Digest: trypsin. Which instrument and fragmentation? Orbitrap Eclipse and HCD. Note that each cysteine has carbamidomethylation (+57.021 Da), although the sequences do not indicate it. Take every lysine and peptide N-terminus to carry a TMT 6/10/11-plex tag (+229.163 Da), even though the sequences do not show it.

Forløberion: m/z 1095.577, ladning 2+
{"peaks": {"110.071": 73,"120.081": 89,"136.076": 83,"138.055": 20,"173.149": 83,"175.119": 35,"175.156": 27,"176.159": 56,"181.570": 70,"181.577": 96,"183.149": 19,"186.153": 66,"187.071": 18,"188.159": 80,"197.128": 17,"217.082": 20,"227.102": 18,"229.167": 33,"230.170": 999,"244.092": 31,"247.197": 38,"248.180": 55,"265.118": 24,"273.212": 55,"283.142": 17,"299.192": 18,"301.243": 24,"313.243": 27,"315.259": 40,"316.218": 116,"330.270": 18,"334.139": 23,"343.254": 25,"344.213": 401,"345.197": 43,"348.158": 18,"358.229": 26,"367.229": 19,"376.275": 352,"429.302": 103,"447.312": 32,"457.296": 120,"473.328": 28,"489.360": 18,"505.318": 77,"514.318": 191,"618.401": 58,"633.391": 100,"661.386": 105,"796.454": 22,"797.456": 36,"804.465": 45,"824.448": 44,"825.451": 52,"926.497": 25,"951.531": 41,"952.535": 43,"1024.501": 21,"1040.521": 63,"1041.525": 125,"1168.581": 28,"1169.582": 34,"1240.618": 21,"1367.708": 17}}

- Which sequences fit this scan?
  NLGFYTDQAFGELEK
Confidence: 99%

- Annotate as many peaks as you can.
  imm. F at 120.081 | imm. Y at 136.076 | internal GE at 187.071 | internal TD at 217.082 | tag ion at 230.170 | internal DQ at 244.092 | internal YT at 265.118 | a1 at 316.218 | internal FGE at 334.139 | b1 at 344.213 | y1 at 376.275 | a2 at 429.302 | b2 at 457.296 | y2 at 505.318 | b3 at 514.318 | y3 at 618.401 | a4 at 633.391 | b4 at 661.386 | a5 at 796.454 | y5 at 804.465 | b5 at 824.448 | y6 at 951.531 | y6 isotope at 952.535 | b7 at 1040.521 | b8 at 1168.581 | b8 isotope at 1169.582

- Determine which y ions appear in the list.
  y1, y2, y3, y5 and y6.

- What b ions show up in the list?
  b1, b2, b3, b4, b5, b7 and b8.